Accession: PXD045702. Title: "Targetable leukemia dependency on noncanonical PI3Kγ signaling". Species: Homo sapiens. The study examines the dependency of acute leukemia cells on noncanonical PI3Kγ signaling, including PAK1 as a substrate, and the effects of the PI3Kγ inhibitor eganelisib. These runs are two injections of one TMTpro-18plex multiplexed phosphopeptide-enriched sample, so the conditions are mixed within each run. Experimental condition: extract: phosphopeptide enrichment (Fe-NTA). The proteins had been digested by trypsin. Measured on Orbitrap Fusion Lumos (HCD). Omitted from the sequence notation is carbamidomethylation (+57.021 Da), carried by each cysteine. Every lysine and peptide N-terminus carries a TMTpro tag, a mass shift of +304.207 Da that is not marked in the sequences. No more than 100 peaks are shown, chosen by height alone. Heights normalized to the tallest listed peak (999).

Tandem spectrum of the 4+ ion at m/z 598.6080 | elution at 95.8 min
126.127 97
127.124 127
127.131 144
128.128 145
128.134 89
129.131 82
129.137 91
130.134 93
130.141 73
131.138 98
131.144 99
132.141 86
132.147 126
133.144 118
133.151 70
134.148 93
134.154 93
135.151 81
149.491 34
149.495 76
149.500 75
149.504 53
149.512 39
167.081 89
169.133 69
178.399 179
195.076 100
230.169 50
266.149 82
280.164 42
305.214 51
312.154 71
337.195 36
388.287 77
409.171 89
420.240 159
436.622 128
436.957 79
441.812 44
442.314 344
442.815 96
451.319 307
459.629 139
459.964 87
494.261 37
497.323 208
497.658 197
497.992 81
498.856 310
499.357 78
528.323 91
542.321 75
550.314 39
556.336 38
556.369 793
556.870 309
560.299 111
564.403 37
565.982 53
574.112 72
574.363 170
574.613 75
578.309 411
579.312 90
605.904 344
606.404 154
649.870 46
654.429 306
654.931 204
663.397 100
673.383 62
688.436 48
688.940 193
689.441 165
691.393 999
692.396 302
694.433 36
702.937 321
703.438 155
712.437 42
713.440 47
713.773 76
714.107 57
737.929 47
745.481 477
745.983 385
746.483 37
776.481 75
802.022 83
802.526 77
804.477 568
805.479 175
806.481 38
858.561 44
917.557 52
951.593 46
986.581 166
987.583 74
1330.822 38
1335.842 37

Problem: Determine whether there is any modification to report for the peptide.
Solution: Yes. On the peptide: phosphorylation on S9.

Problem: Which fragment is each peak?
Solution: [(451.319, "y1+ +K"), (564.403, "y2+ +I"), (498.856, "y3++ +K"), (737.929, "y7++"), (691.393, "b4+"), (804.477, "b5+ +I"), (917.557, "b6+ +L"), (688.940, "y7-H3PO4++"), (745.481, "y8-H3PO4++"), (802.022, "y9-H3PO4++"), (951.593, "y12-H3PO4++"), (673.383, "b4-H2O+"), (663.397, "a4+"), (776.481, "a5+"), (574.112, "prec-H3PO4++++"), (305.214, "whole tag"), (126.127, "tag reporter"), (127.124, "tag reporter"), (127.131, "tag reporter"), (128.128, "tag reporter"), (128.134, "tag reporter"), (129.131, "tag reporter"), (129.137, "tag reporter"), (130.134, "tag reporter"), (130.141, "tag reporter"), (131.138, "tag reporter"), (131.144, "tag reporter"), (132.141, "tag reporter"), (132.147, "tag reporter"), (133.144, "tag reporter"), (133.151, "tag reporter"), (134.148, "tag reporter"), (134.154, "tag reporter"), (135.151, "tag reporter"), (499.357, "y3++ isotope"), (574.363, "prec-H3PO4++++ isotope"), (574.613, "prec-H3PO4++++ 2nd isotope"), (689.441, "y7-H3PO4++ isotope"), (692.396, "b4+ isotope"), (745.983, "y8-H3PO4++ isotope"), (746.483, "y8-H3PO4++ 2nd isotope"), (802.526, "y9-H3PO4++ isotope"), (805.479, "b5+ isotope"), (806.481, "b5+ 2nd isotope")]

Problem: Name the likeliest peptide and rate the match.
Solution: SLADILDPS(ph)VKIK (99%)

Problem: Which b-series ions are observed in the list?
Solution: b4, b5 and b6.

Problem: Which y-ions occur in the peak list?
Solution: y1, y2, y3 and y7.

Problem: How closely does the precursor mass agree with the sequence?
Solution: The calculated m/z is 598.6075, so the error is +0.9 ppm.